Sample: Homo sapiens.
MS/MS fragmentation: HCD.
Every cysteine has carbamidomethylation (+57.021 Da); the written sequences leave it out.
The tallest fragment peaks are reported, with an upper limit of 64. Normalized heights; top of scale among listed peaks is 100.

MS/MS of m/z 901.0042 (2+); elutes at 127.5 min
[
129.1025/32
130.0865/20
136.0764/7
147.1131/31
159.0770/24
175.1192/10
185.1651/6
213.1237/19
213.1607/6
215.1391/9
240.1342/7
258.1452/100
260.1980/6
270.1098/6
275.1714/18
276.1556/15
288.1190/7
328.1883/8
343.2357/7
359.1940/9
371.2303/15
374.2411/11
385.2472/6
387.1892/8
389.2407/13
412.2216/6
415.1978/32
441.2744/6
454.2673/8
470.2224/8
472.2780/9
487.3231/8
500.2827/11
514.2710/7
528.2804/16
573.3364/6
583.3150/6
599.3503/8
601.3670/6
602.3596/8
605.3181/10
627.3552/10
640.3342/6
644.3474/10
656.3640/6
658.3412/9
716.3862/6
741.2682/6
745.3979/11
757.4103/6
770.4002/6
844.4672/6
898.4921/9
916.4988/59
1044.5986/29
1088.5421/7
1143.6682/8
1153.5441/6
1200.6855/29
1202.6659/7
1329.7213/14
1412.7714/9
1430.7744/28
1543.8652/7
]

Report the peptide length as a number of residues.
Number of residues: 17.

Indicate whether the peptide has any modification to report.
No, none.

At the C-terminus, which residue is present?
K = lysine.

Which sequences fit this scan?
{"SAVITEGVKPTLSELEK": 0.99}

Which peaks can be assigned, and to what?
258.1452 b3, 916.4988 y8, 129.1025 y1-H2O, 147.1131 y1, 1200.6855 y11, 1044.5986 y9, 1430.7744 y13, 159.0770 b2, 130.0865 y1-NH3, 276.1556 y2, 371.2303 b4, 1329.7213 y12, 389.2407 y3, 605.3181 y5, 472.2780 b5, 1412.7714 b14, 658.3412 b7, 898.4921 y8-H2O, 215.1391 int. IT, 454.2673 b5-H2O, 1143.6682 y10, 387.1892 int. TEGV, 240.1342 b3-H2O, 288.1190 int. TEG, 1543.8652 y14, 343.2357 a4, 213.1607 int. VI, 270.1098 int. TEG-H2O, 656.3640 y12-H2O++, 385.2472 int. AVIT, 757.4103 b8, 583.3150 b6-H2O, 185.1651 int. VI-CO, 640.3342 b7-H2O

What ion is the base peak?
m/z 258.1452 is assigned as b3, that is, the first 3 residues (SAV), charge 1+.

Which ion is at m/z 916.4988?
At m/z 916.4988 the ion is y8, which denotes the last 8 residues (PTLSELEK), charge 1+.

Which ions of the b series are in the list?
b2, b3, b4, b5, b7, b8 and b14.